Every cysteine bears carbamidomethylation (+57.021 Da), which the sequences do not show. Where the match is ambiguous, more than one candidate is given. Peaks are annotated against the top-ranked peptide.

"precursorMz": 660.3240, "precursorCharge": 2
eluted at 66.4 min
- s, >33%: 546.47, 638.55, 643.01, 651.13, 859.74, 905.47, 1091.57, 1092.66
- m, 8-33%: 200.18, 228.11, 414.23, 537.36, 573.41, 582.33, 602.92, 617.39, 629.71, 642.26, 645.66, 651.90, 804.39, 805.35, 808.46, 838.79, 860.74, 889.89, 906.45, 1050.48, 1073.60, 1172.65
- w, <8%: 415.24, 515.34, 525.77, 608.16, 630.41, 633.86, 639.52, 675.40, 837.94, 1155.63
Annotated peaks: 675.40 y6, 804.39 y7, 905.47 y8, 1091.57 y9, 546.47 y9^2, 602.92 y10^2, 228.11 b2, 414.23 b3, 515.34 b4, 1172.65 b10, 1073.60 y9-18, 537.36 y9-18^2, 1155.63 b10-17, 200.18 a2, 651.13 precursor-18^2, 415.24 b3 iso1, 805.35 y7 iso1, 906.45 y8 iso1, 1092.66 y9 iso1
Assignment: NLWTENDEGIK selected as M+1 [75%]
Observed mass: 1318.633 Da (M+1 peak)

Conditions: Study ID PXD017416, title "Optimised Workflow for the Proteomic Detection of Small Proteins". The analysed material came from Bacillus subtilis subsp. subtilis str. 168. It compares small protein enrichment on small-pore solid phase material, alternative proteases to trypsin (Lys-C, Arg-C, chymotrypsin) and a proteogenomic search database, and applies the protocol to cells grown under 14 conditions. Conditions of this sample: strain: 168 trp+; material: cells; extract: Lys-C digest; method: LTQ Orbitrap Elite, CID. Proteolytic enzyme: trypsin. Fragmentation technique: CID. Fragment tolerance: 0.5 m/z.